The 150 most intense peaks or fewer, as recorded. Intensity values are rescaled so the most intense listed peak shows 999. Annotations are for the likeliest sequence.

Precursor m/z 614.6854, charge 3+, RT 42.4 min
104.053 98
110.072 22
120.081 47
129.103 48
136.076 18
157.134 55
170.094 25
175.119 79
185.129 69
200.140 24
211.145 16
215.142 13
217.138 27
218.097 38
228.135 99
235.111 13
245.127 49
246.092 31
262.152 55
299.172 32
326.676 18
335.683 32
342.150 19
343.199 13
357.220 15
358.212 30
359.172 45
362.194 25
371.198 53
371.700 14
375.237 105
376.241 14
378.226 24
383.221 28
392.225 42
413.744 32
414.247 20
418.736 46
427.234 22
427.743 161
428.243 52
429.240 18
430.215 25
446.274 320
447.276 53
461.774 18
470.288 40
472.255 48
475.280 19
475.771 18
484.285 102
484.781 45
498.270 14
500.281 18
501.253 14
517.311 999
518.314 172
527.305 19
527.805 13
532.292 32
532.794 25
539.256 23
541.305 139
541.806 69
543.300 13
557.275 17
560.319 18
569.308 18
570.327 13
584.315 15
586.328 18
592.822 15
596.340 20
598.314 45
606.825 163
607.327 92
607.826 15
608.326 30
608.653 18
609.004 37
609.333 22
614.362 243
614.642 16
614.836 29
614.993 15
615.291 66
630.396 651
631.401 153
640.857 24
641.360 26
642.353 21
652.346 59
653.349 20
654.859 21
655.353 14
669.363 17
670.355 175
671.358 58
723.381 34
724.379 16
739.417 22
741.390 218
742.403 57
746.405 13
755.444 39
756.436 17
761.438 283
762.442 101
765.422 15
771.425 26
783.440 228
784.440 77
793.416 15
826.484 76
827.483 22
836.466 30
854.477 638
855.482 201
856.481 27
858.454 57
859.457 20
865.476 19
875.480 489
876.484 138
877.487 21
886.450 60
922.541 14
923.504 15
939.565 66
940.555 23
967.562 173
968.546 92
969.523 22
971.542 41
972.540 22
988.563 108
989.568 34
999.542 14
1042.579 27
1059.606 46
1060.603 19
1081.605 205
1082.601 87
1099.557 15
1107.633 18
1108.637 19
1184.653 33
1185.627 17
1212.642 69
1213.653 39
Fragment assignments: 104.053: M immonium, 157.134: int(LA-CO), 175.119: y1, 185.129: int(LA), 200.140: int(LN-CO), 215.142: int(TL), 218.097: int(NM-CO), 228.135: int(LN), 245.127: y2-NH3, 246.092: int(NM), 262.152: y2, 299.172: int(ALN), 326.676: b6-H2O(2+), 335.683: b6(2+), 343.199: int(AALS), 358.212: y3-NH3, 359.172: int(SRD), 375.237: y3, 376.241: y3 iso1, 383.221: b7-H2O(2+), 392.225: b7(2+), 418.736: b8-H2O(2+), 427.743: b8(2+), 428.243: b8(2+) iso1, 430.215: int(ALNM), 446.274: y4, 447.276: y4 iso1, 472.255: b4, 475.280: b9-H2O(2+), 475.771: b9-NH3(2+), 484.285: b9(2+), 500.281: y5-NH3, 517.311: y5, 518.314: y5 iso1, 541.305: b10(2+), 541.806: b10(2+) iso1, 569.308: b5, 598.314: b11-NH3(2+), 606.825: b11(2+), 607.327: b11(2+) iso1, 607.826: b11(2+) iso2, 609.004: p-NH3(3+), 609.333: p-NH3(3+) iso1, 630.396: y6, 631.401: y6 iso1, 652.346: b6-H2O, 653.349: b6-H2O iso1, 654.859: b12-NH3(2+), 670.355: b6, 671.358: b6 iso1, 755.444: a7, 761.438: y7, 762.442: y7 iso1, 765.422: b7-H2O, 783.440: b7, 784.440: b7 iso1, 826.484: a8, 827.483: a8 iso1, 836.466: b8-H2O, 854.477: b8, 855.482: b8 iso1, 856.481: b8 iso2, 858.454: y8-NH3, 859.457: y8-NH3 iso1, 875.480: y8, 876.484: y8 iso1, 877.487: y8 iso2, 939.565: a9, 967.562: b9, 971.542: y9-NH3, 972.540: y9-NH3 iso1, 988.563: y9, 989.568: y9 iso1, 1042.579: y10-NH3, 1059.606: y10, 1060.603: y10 iso1, 1081.605: b10, 1082.601: b10 iso1, 1184.653: a11, 1212.642: b11, 1213.653: b11 iso1
Proposed peptide: ISRDPTLALNMLAALSR (prob. 99%)
Modified residues: none
Elemental formula: C79H140N24O24S
Calculated mass: 1841.0193 Da
Precursor mass error: +8.2 ppm
Explained intensity: 80%
Source protein: Transcriptional regulator, putative (DVU_2547, Q728Q6)
Precursor neutral mass: 1841.034 Da

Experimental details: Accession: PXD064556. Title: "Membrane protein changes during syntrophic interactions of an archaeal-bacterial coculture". The study covers Nitratidesulfovibrio vulgaris str. Hildenborough and Methanococcus maripaludis S2. Experimental condition: material: whole cells; medium: CCMA medium, anaerobic, 37 °C; time: stationary phase. Peptides were produced with trypsin as the protease. Which instrument and fragmentation? Orbitrap Exploris 480 and HCD.